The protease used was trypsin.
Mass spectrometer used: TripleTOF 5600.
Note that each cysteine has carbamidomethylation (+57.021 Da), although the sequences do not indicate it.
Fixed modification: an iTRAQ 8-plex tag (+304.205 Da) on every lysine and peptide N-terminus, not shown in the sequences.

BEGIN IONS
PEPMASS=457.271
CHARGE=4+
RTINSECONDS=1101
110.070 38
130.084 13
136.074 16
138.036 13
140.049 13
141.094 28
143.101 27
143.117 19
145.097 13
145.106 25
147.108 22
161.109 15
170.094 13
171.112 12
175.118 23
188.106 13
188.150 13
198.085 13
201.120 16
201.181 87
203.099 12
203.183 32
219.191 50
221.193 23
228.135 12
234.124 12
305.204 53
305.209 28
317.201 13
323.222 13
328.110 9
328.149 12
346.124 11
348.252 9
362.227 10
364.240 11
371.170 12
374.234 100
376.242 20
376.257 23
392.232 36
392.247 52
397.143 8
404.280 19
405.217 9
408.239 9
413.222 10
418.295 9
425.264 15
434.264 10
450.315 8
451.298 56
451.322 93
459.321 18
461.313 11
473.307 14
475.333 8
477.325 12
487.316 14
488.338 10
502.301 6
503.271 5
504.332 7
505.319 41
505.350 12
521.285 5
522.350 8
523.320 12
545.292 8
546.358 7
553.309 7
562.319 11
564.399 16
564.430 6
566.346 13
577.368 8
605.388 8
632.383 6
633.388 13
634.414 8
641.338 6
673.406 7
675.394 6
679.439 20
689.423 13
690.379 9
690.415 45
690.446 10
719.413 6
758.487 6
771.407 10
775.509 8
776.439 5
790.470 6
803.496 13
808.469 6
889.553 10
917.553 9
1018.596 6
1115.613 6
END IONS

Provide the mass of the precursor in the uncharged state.
1825.055 Da, i.e. (m/z − 1.00728) × 4.

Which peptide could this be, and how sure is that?
  SLQGINTEDLK - 99%

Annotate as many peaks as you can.
  451.322 y_1
  564.399 y_2
  679.439 y_3
  808.469 y_4
  392.247 b_1
  505.319 b_2
  633.388 b_3
  690.415 b_4
  803.496 b_5
  917.553 b_6
  1018.596 b_7
  790.470 y_4-H2O
  503.271 y_6-H2O++
  487.316 b_2-H2O
  477.325 a_2
  605.388 a_3
  346.124 internal-TED

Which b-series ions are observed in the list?
b1, b2, b3, b4, b5, b6 and b7.